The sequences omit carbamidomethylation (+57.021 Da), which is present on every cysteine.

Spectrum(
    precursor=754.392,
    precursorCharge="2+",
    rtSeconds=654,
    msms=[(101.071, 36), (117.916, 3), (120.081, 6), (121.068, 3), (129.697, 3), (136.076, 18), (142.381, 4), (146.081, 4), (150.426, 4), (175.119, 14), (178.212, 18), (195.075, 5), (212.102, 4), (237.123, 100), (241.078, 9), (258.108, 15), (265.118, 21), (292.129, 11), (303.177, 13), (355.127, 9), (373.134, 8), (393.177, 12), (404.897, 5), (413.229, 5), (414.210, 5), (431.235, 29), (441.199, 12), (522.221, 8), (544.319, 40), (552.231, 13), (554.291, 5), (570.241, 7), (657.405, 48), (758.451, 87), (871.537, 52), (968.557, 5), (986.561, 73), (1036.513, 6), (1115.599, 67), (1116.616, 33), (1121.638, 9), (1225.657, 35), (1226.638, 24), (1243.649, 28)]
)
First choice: TYQEDLTLLQQR
Posterior probability: 99%
Mods: none | Monoisotopic mass: 1506.7678 Da | Matched intensity: 80% | Measured neutral mass: 1506.769 Da
Assigned peaks:
237.123: a2
758.451: y6
986.561: y8
1115.599: y9
871.537: y7
657.405: y5
544.319: y4
101.071: imm. Q
1225.657: y10-H2O
431.235: y3
1226.638: y10-NH3
265.118: b2
136.076: imm. Y
258.108: int. QE
175.119: y1
303.177: y2
393.177: b3
292.129: int. YQ
355.127: int. QED-H2O
522.221: b4
373.134: int. QED
968.557: y8-H2O
414.210: y3-NH3

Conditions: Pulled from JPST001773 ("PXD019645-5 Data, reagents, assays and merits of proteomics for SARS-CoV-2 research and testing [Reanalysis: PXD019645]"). Protease for the digest: trypsin. Instrument for these spectra: Orbitrap Fusion Lumos.